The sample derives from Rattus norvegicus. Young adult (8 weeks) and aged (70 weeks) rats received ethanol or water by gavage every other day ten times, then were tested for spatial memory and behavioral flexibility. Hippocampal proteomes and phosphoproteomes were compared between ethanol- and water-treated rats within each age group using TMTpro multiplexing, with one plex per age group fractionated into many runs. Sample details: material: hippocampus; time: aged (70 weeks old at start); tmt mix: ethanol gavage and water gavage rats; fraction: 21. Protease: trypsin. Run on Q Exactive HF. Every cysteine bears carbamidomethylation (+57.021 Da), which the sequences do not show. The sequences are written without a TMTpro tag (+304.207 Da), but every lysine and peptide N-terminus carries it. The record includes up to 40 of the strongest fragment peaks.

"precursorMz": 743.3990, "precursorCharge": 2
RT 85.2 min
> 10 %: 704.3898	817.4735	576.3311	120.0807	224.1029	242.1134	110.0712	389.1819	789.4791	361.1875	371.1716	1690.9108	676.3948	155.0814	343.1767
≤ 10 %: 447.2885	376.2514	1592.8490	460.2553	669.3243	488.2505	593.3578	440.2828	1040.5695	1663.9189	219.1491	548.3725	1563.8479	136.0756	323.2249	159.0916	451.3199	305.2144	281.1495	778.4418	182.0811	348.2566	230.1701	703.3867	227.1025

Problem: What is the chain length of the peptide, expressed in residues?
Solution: 11 residues in total.

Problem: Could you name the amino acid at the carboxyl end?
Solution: Tyrosine, written Y.

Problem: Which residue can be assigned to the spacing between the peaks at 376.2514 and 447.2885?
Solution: Here the gap is 71.0371, a match for alanine (A) with its residue mass of 71.0371.

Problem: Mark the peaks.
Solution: 182.0811 (y(1) +Y) | 281.1495 (y(2) +V) | 669.3243 (y(6)) | 376.2514 (b(1) +A) | 447.2885 (b(2) +A) | 576.3311 (b(3) +E) | 704.3898 (b(4) +Q) | 817.4735 (b(5) +I) | 1040.5695 (b(8)-H2O) | 348.2566 (a(1)) | 676.3948 (a(4)) | 789.4791 (a(5)) | 155.0814 (int(PG)) | 224.1029 (int(PGS-H2O)) | 242.1134 (int(PGS)) | 389.1819 (int(PGSF)) | 488.2505 (int(PGSFV)) | 120.0807 (immonium F) | 136.0756 (immonium Y) | 305.2144 (intact tag)

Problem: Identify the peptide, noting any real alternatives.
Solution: AAEQIPGSFVY 99%

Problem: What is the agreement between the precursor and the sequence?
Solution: By calculation the m/z is 743.3991, which means an error of -0.1 ppm.

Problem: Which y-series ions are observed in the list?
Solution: y1, y2 and y6.

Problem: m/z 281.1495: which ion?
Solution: The ion at m/z 281.1495 is y(2), corresponding to the last 2 residues (VY), charge 1+.

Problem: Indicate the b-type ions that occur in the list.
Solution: b1, b2, b3, b4 and b5.